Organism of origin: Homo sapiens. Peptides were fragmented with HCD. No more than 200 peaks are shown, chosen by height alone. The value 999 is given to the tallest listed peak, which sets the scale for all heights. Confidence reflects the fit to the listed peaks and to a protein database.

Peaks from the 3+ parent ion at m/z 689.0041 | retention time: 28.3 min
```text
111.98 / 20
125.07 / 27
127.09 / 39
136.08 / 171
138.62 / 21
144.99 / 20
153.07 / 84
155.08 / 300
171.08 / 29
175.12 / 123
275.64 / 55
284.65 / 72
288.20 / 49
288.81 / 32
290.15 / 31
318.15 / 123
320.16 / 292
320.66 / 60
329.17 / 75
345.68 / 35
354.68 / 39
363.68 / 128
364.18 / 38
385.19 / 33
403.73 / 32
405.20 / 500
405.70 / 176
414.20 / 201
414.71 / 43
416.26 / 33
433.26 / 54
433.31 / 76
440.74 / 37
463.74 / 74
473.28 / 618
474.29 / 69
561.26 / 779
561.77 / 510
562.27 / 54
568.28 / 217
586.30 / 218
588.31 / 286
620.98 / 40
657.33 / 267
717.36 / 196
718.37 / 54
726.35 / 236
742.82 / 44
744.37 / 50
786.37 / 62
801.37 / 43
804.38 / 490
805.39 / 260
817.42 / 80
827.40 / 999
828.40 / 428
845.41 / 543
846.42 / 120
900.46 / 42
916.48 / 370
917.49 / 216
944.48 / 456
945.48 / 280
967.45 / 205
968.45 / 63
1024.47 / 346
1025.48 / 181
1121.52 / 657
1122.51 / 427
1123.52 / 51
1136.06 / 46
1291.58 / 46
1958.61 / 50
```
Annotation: PG-CO internal at 127.09; Y immonium at 136.08; PG internal at 155.08; y1 at 175.12; b6-H2O²⁺ at 284.65; y2 at 288.20; PGY internal at 318.15; b7-H2O²⁺ at 320.16; b7-H2O²⁺ 13C at 320.66; b7²⁺ at 329.17; b8-H2O²⁺ at 363.68; b8-H2O²⁺ 13C at 364.18; b9-H2O²⁺ at 414.20; b9-H2O²⁺ 13C at 414.71; y4 at 416.26; b10-H2O²⁺ at 463.74; y5 at 473.28; y5 13C at 474.29; y11²⁺ at 561.26; y11²⁺ 13C at 561.77; y11²⁺ 13C2 at 562.27; b6-H2O at 568.28; b6 at 586.30; y6 at 588.31; b7 at 657.33; y7 at 717.36; y7 13C at 718.37; b8-H2O at 726.35; b8 at 744.37; y8-H2O at 786.37; y8 at 804.38; y8 13C at 805.39; y17²⁺ at 827.40; b9 at 845.41; a10 at 916.48; a10 13C at 917.49; b10 at 944.48; b10 13C at 945.48; y9 at 967.45; y10 at 1024.47; y10 13C at 1025.48; y11 at 1121.52
Candidate sequences: {"RPSASSASTVPGYSEDGGALR": "99%"}
PTMs: none | Chemical formula: C85H137N27O33 | Calculated mass: 2063.9872 Da | Explained intensity: 79% | Organism: Homo sapiens | Observed mass: 2063.990 Da | Stretches of unproven order: R1-A4, G18-A19